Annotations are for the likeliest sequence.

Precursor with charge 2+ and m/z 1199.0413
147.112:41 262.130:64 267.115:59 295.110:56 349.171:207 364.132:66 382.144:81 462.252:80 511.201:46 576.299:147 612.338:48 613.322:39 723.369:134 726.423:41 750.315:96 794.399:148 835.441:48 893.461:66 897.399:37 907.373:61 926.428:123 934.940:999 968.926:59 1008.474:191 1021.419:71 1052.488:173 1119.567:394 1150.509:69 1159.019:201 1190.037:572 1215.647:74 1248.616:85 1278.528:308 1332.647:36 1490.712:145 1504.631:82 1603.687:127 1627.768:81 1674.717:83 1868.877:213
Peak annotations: 147.11 is y(1), 349.17 is y(3), 462.25 is y(4), 576.30 is y(5), 723.37 is y(6), 794.40 is y(7), 893.46 is y(8), 1119.57 is y(10), 1248.62 is y(11), 1490.71 is y(13), 1627.77 is y(14), 1868.88 is y(17), 934.94 is y(17)²⁺, 1008.47 is y(18)²⁺, 295.11 is b(2), 382.14 is b(3), 907.37 is b(8), 1021.42 is b(9), 1278.53 is b(11), 1504.63 is b(13), 1603.69 is b(14), 1674.72 is b(15), 926.43 is y(17)-NH3²⁺, 364.13 is b(3)-H2O, 511.20 is b(4)-H2O, 267.12 is a(2), 1190.04 is precursor-H2O²⁺
Matches:
#1 YMSFPGSHNQEPEVAFNISDK - 99%
Elemental formula: C106H153N27O35S | Calculated mass: 2396.0743 Da | Precursor mass error: -2.6 ppm | Explained intensity: 83% | Bond coverage: 15 of 20 | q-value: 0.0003 | Observed mass: 2396.068 Da | Order not fixed by the main ion series: Y1-M2, P5-S7, P12-E13, S19-D20

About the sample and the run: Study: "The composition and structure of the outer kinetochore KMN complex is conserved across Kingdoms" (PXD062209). The biological material was derived from Arabidopsis thaliana. Affinity purification coupled to mass spectrometry in Arabidopsis cell suspension cultures was used to define the composition of the outer kinetochore KMN complex in plants. DSN1, CSM1 (N- and C-terminal GSrhino fusions) and KNL1 (N-terminal fusion) served as baits, each purified in triplicate. Interactors were filtered against a large control AP-MS dataset of non-related baits. Arabidopsis cell cultures expressing GSrhino-tagged baits; GSrhino affinity pull-down, on-bead tryptic digestion; LC-MS/MS on Q Exactive; NSAF-based filtering against a control AP-MS dataset. Conditions of this sample: material: cell suspension culture; extract: GSrhino affinity purification, on-bead digest. Enzyme used for proteolysis: trypsin. The mass spectrometer used for acquisition was Q Exactive.